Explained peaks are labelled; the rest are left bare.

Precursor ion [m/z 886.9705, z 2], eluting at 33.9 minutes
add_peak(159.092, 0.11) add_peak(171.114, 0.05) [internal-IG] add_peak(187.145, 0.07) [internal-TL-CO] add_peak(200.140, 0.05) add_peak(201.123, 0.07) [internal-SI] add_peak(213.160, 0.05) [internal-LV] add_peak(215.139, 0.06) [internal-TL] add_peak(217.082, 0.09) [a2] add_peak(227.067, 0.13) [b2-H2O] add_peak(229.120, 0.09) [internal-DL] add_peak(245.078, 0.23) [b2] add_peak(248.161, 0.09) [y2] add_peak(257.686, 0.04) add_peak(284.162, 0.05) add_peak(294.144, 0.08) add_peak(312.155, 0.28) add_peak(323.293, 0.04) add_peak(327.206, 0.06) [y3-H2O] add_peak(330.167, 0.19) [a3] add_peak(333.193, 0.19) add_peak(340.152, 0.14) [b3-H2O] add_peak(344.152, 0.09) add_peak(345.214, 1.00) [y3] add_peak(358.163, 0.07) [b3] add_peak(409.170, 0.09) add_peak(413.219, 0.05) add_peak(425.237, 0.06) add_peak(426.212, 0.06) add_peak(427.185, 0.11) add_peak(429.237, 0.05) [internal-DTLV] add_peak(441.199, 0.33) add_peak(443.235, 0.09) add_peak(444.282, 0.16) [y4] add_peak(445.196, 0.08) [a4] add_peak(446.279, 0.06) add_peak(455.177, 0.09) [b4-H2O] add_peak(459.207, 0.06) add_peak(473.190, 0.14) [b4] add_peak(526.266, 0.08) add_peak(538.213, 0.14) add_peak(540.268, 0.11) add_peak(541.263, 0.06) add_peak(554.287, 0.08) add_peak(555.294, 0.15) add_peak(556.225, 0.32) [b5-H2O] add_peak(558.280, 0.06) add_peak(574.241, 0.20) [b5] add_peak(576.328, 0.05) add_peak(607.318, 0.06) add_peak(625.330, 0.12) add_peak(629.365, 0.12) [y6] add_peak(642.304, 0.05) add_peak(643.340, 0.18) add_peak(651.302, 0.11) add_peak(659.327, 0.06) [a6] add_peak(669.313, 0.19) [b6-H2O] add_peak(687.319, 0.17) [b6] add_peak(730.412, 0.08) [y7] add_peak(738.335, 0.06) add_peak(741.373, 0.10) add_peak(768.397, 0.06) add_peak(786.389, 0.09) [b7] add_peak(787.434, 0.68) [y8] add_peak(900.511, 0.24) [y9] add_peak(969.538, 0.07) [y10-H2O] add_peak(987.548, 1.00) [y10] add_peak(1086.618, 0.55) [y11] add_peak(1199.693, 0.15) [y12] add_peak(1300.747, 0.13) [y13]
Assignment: EDLDTLVSIGTGQVPTK
Conf.: confident, 99%
Lower-ranked matches: none in contention
Modified residues: none | Molecular formula: C76H129N19O29 | Calculated monoisotopic mass: 1771.9204 Da | Matched intensity: 68% | Bond coverage: 13 of 16 | Order not fixed by the main ion series: E1-D2, G12-Q13, T16-K17

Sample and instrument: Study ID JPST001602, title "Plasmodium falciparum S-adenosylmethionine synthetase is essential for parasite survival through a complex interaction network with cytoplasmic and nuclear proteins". Sample details: organism: Plasmodium falciparum; strain: NF54; extract: streptavidin pull-down of biotinylated proteins; method: nanoLC-MS/MS Orbitrap Exploris 480 DDA positive mode. Cleaved with trypsin. For these spectra the fragmentation method was HCD.